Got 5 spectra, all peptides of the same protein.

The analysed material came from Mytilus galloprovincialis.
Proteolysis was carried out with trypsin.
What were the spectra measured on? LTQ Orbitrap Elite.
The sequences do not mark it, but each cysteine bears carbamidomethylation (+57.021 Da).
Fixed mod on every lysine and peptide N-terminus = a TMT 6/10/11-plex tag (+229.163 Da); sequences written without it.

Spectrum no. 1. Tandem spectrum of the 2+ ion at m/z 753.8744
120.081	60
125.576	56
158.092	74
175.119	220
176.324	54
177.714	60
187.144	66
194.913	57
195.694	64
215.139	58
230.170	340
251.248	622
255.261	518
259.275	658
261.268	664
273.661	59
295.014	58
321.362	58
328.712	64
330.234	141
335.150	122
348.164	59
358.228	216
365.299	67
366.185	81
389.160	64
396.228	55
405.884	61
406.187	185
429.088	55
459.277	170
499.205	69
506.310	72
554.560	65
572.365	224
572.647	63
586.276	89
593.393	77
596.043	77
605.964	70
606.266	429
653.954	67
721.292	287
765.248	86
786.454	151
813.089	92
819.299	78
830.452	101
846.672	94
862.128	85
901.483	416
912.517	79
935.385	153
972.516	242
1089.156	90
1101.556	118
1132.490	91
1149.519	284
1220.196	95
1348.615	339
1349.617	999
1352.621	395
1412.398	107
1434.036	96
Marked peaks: 606.27: y5, 901.48: b6, 230.17: whole tag, 721.29: y6, 1149.52: y10, 972.52: b7, 572.37: b3, 175.12: y1, 358.23: b1, 406.19: y3, 459.28: b2, 935.39: y8, 786.45: b5, 330.23: a1, 335.15: y2, 1101.56: b8, 1132.49: y10-NH3, 819.30: y7-NH3, 158.09: y1-NH3, 389.16: y3-NH3
Top candidate: QTLVDDAEACR (99%)

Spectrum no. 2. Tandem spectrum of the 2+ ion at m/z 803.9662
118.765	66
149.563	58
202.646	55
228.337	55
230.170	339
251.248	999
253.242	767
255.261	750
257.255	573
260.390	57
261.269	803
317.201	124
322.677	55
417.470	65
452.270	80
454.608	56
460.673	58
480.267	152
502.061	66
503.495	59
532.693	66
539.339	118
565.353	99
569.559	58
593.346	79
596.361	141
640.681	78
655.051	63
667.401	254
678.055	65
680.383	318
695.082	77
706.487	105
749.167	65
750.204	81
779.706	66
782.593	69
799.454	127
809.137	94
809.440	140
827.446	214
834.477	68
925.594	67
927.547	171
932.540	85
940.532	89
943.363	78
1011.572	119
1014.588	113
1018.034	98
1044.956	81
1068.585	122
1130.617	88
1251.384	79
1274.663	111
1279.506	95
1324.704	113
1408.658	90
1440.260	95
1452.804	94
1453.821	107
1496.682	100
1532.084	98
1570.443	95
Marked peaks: 230.17: whole tag, 680.38: b4, 667.40: y4, 827.45: b5, 927.55: y6, 480.27: b2, 596.36: y3, 809.44: b5-H2O, 799.45: a5, 317.20: b1, 1068.59: b8, 1011.57: b7, 539.34: y2, 1014.59: y7, 565.35: a3, 940.53: b6, 452.27: a2, 593.35: b3
Top candidate: SYLSFIAGYK (99%)

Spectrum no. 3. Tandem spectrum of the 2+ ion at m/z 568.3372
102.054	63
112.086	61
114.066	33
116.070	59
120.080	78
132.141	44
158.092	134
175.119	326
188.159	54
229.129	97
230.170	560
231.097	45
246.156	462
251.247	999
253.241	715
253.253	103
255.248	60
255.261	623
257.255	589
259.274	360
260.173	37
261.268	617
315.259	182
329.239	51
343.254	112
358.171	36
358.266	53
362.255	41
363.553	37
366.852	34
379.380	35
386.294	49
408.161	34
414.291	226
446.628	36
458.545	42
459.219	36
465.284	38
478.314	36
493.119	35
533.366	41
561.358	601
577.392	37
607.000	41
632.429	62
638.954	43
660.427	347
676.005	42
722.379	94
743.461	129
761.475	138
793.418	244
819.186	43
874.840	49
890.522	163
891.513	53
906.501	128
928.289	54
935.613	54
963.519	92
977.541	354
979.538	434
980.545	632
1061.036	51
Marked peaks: 561.36: b3, 230.17: whole tag, 246.16: y2, 660.43: b4, 175.12: y1, 793.42: y7, 414.29: b2, 315.26: a1, 890.52: b6, 761.48: b5, 158.09: y1-NH3, 743.46: b5-H2O, 343.25: b1, 229.13: y2-NH3, 722.38: y6, 120.08: Imm-F, 102.05: Imm-E, 632.43: a4, 112.09: Imm-R-NH3, 386.29: a2, 533.37: a3, 459.22: y4-NH3, 358.17: y3-NH3
Top candidate: LAFVTEAR (99%)

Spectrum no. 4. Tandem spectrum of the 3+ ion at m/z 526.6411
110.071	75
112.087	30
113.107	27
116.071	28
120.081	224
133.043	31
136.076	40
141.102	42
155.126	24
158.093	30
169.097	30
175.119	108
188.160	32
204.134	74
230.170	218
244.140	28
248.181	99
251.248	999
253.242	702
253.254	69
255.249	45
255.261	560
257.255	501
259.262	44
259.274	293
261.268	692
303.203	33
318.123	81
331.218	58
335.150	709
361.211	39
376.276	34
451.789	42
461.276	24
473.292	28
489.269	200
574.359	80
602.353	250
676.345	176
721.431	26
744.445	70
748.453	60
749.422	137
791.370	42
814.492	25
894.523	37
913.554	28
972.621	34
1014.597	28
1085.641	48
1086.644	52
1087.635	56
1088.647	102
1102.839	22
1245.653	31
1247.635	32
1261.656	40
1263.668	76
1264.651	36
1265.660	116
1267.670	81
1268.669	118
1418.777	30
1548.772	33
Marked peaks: 335.15: y2, 230.17: whole tag, 676.35: y5, 175.12: y1, 318.12: y2-NH3, 331.22: b1, 451.79: b4²⁺, 791.37: y6, 133.04: Imm-C(cam), 158.09: y1-NH3, 112.09: Imm-R-NH3
Top candidate: TVKDILDCR (99%)

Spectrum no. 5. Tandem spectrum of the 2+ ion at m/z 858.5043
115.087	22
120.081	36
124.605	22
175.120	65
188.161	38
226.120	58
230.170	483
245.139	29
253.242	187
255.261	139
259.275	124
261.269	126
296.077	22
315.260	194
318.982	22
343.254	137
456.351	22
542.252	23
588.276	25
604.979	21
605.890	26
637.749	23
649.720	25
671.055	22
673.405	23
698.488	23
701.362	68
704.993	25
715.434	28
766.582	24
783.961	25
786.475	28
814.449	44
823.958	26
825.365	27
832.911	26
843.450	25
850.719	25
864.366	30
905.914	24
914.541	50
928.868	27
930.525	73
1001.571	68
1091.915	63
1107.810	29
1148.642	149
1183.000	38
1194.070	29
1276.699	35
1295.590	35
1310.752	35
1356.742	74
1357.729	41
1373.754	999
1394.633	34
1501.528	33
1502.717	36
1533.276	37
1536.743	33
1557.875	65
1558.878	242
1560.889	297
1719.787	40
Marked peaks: 1373.75: y12, 230.17: whole tag, 315.26: a1, 1148.64: y10, 343.25: b1, 930.53: b6, 1001.57: y9, 701.36: internal PQFSQI, 175.12: y1, 914.54: y8, 120.08: Imm-F, 1276.70: y11, 715.43: b4, 588.28: internal PQFSQ, 673.41: y6
Top candidate: LPQFSQILSQVAR (99%)

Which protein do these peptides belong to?
Dynein heavy chain, axonemal (MGAL_10B085544, A0A8B6FT09).